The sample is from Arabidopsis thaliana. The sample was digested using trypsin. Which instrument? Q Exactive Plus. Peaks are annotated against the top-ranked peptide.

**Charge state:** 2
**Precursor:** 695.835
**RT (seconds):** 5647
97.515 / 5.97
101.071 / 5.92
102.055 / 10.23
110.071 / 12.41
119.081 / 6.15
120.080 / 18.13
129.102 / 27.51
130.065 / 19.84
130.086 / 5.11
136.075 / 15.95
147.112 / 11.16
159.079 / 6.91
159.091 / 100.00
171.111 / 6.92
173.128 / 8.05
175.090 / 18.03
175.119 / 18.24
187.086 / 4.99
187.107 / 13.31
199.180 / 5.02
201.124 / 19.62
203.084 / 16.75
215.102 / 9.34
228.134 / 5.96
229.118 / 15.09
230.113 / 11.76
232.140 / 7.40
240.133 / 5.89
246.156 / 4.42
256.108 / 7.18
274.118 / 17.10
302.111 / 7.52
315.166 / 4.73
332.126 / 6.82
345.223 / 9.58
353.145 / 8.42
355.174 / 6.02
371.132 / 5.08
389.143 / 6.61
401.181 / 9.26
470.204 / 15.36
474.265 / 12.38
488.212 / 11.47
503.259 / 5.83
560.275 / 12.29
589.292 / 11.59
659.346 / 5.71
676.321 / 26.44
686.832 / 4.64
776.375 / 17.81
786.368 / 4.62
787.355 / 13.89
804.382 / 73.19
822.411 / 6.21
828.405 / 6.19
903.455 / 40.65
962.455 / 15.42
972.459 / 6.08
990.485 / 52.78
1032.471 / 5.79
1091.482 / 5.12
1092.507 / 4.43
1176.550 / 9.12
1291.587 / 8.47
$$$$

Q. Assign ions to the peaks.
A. y1 +R 175.119, y2 +G 232.140, y3 +L 345.223, y4 +E 474.265, y5 +D 589.292, y6 +S 676.321, y7 +Q 804.382, y8 +V 903.455, y9 +S 990.485, y10 +W 1176.550, y11 +D 1291.587, b2 +VD 215.102, b3 +W 401.181, b4 +S 488.212, y7-H2O 786.368, y7-NH3 787.355, b4-H2O 470.204, a2 187.107, precursor-H2O^2 686.832, internal LG 171.111, internal VQ 228.134, internal WS-H2O 256.108, internal WS 274.118, internal DW 302.111, internal SVQ 315.166, internal DWS-H2O 371.132, internal DWS 389.143, imm. Q 101.071, imm. E 102.055, imm. W 159.091

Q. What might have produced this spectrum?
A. VDWSVQSDELGR
P(correct): 99%

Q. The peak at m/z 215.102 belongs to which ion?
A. It is b2 at m/z 215.102: the first 2 residues (VD), charge 1+.

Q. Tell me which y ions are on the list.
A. y1, y2, y3, y4, y5, y6, y7, y8, y9, y10 and y11.

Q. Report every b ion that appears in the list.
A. b2, b3 and b4.